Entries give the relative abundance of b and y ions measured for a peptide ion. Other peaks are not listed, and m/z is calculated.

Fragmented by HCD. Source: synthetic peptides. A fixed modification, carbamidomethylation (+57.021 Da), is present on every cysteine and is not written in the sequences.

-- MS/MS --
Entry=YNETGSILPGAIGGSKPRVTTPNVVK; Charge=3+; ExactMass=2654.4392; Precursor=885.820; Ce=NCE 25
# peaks
(147.113,3%) [y1]
(246.181,3%) [y2]
(278.114,23%) [b2]
(345.250,1%) [y3]
(407.156,16%) [b3]
(508.204,9%) [b4]
(555.835,1%) [y10^2+]
(556.345,3%) [y5]
(565.225,2%) [b5]
(652.257,3%) [b6]
(765.341,6%) [b7]
(776.962,4%) [y15^2+]
(812.481,1%) [y16^2+]
(840.991,3%) [y17^2+]
(878.425,7%) [b8]
(889.518,100%) [y18^2+]
(946.060,37%) [y19^2+]
(1002.602,10%) [y20^2+]
(1046.118,7%) [y21^2+]
(1074.629,14%) [y22^2+]
(1110.663,1%) [y10]
(1125.152,11%) [y23^2+]
(1189.674,5%) [y24^2+]

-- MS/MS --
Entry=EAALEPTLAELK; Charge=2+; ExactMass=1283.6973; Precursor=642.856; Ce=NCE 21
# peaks
(147.113,6%) [y1]
(201.087,9%) [b2]
(260.197,4%) [y2]
(272.124,20%) [b3]
(385.208,10%) [b4]
(389.239,3%) [y3]
(514.251,19%) [b5]
(542.816,5%) [y10^2+]
(771.461,100%) [y7]
(900.504,35%) [y8]
(1013.588,12%) [y9]
(1084.625,8%) [y10]

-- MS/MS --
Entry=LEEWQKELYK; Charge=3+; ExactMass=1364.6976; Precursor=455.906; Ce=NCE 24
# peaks
(147.113,5%) [y1]
(243.134,16%) [b2]
(310.176,4%) [y2]
(340.703,2%) [y5^2+]
(372.177,2%) [b3]
(404.732,1%) [y6^2+]
(423.260,3%) [y3]
(472.230,1%) [b7^2+]
(497.771,12%) [y7^2+]
(528.772,1%) [b8^2+]
(552.303,5%) [y4]
(558.256,1%) [b4]
(562.293,55%) [y8^2+]
(626.814,100%) [y9^2+]
(680.398,5%) [y5]
(686.314,1%) [b5]
(808.456,4%) [y6]
(814.409,1%) [b6]
(943.452,2%) [b7]
(994.536,2%) [y7]
(1056.536,2%) [b8]

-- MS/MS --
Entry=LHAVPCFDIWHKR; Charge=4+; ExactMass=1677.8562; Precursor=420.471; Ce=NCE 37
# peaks
(175.119,28%) [y1]
(220.640,5%) [y3^2+]
(251.150,53%) [b2]
(259.658,1%) [b5^2+]
(303.214,16%) [y2]
(313.680,10%) [y4^2+]
(322.187,100%) [b3]
(370.222,7%) [y5^2+]
(420.210,1%) [y9^3+]
(421.256,43%) [b4]
(427.735,8%) [y6^2+]
(440.273,41%) [y3]
(501.269,6%) [y7^2+]
(518.309,3%) [b5]
(581.285,3%) [y8^2+]
(626.352,46%) [y4]
(678.339,1%) [b6]
(679.345,1%) [y10^2+]
(739.436,13%) [y5]
(854.463,14%) [y6]
(1001.532,3%) [y7]
(1161.562,1%) [y8]

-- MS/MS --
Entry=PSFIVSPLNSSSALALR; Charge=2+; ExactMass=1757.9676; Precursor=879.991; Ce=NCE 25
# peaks
(175.119,9%) [y1]
(185.092,10%) [b2]
(288.203,5%) [y2]
(332.160,55%) [b3]
(359.240,8%) [y3]
(445.245,80%) [b4]
(472.324,3%) [y4]
(544.313,60%) [b5]
(564.822,5%) [y11^2+]
(608.338,5%) [y12^2+]
(630.393,3%) [y6]
(631.345,43%) [b6]
(717.425,5%) [y7]
(728.398,2%) [b7]
(787.949,5%) [y15^2+]
(804.457,9%) [y8]
(841.482,3%) [b8]
(918.500,9%) [y9]
(1031.584,5%) [y10]
(1042.557,3%) [b10]
(1128.637,98%) [y11]
(1215.669,100%) [y12]
(1314.738,51%) [y13]
(1427.822,10%) [y14]
(1574.890,2%) [y15]

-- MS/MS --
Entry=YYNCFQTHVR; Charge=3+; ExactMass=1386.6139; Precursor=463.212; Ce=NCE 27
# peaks
(175.119,15%) [y1]
(206.127,1%) [y3^2+]
(256.651,2%) [y4^2+]
(274.187,12%) [y2]
(320.680,2%) [y5^2+]
(327.134,14%) [b2]
(394.214,8%) [y6^2+]
(411.246,17%) [y3]
(441.177,3%) [b3]
(474.229,37%) [y7^2+]
(512.294,31%) [y4]
(531.251,100%) [y8^2+]
(601.208,2%) [b4]
(612.783,51%) [y9^2+]
(640.353,26%) [y5]
(748.276,1%) [b5]
(787.421,31%) [y6]
(947.452,8%) [y7]
(1061.495,1%) [y8]

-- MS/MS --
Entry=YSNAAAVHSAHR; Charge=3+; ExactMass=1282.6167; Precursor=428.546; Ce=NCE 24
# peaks
(175.119,8%) [y1]
(251.103,22%) [b2]
(304.157,15%) [y5^2+]
(312.178,4%) [y2]
(353.691,7%) [y6^2+]
(383.215,6%) [y3]
(389.209,10%) [y7^2+]
(424.728,25%) [y8^2+]
(436.183,2%) [b4]
(460.246,25%) [y9^2+]
(470.247,17%) [y4]
(517.268,63%) [y10^2+]
(560.784,100%) [y11^2+]
(607.306,27%) [y5]
(706.374,11%) [y6]
(777.411,14%) [y7]
(848.449,8%) [y8]
(919.486,3%) [y9]